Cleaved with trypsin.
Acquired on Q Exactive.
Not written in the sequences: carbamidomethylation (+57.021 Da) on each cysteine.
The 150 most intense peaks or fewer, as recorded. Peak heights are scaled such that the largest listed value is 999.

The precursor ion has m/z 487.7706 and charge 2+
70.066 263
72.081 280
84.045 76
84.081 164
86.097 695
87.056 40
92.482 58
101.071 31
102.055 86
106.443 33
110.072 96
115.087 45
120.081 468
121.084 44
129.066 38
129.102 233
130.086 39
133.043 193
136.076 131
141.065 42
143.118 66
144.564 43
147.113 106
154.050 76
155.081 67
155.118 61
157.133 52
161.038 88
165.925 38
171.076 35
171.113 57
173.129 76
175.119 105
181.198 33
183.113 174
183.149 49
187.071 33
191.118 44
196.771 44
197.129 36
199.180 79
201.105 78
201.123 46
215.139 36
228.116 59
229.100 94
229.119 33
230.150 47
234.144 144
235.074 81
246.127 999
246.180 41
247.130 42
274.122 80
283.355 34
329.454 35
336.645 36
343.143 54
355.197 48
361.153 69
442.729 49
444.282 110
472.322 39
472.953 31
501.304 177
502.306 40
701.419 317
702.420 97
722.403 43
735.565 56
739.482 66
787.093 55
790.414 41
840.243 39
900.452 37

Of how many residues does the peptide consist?
The peptide has 9 residues.

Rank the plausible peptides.
CISIGPISK
P(correct): 99%

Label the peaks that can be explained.
70.066 (immonium P), 84.081 (immonium K-NH3), 86.097 (immonium L/I), 129.102 (y1-H2O), 130.086 (y1-NH3), 133.043 (a1), 143.118 (IG-CO internal), 147.113 (y1), 155.081 (GP internal), 171.113 (IG internal), 173.129 (IS-CO internal), 183.113 (IS-H2O internal), 201.123 (IS internal), 234.144 (y2), 246.127 (a2), 247.130 (a2 isotope), 274.122 (b2), 343.143 (b3-H2O), 355.197 (SIGP internal), 361.153 (b3), 444.282 (y4), 501.304 (y5), 502.306 (y5 isotope), 701.419 (y7), 702.420 (y7 isotope)

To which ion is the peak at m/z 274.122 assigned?
Ion b2 is the peak at m/z 274.122: the first 2 residues (CI), charge 1+.

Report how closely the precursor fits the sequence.
The error is 0.0 ppm relative to the theoretical m/z of 487.7706.

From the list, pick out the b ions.
b2 and b3.

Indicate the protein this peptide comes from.
Terpene cyclase/mutase family member (lss, A0A8C4I6W1), residues 333 to 341.